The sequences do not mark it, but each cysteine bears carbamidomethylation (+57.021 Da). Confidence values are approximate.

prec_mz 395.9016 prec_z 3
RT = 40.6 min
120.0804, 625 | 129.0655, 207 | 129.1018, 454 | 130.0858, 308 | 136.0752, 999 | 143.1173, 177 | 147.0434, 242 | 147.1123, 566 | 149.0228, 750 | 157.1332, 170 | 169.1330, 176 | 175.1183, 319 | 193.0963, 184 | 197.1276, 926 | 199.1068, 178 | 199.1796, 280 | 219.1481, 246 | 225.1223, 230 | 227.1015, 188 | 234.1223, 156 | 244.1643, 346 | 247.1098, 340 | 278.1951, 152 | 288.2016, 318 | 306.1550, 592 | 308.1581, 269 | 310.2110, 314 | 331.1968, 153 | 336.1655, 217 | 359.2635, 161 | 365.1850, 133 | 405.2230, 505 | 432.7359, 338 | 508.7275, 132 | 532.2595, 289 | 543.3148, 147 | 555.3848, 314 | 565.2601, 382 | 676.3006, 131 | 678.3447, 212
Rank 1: PAHVPEPVLVK - 99%
Mods: none
Chemical formula: C56H92N14O14
Calculated monoisotopic mass: 1184.6917 Da
Mass error: -7.4 ppm
Bonds covered: 5 of 10
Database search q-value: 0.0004
Protein: Titin (Ttn, A2ASS6)
Protein positions: 18989-18999
Taxon: Mus musculus
Specificity: one end was not made by the enzyme
Order taken from the database: P1-H3, P5-E6, P7-V8, L9-V10
Marked peaks: 129.1018 [y1-H2O] | 130.0858 [y1-NH3] | 147.1123 [y1] | 278.1951 [y5^2+] | 306.1550 [b3] | 310.2110 [internal PVL] | 359.2635 [y3] | 405.2230 [b4] | 555.3848 [y5]

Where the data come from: In terms of species, the sample is from Mus musculus. Recorded for this sample: strain: C57BL/6J; material: quadriceps muscle; extract: multiplexed kinase inhibitor bead enrichment. The protein sample was treated with trypsin for digestion. Fragment spectra were generated by HCD and measured on Q Exactive HF.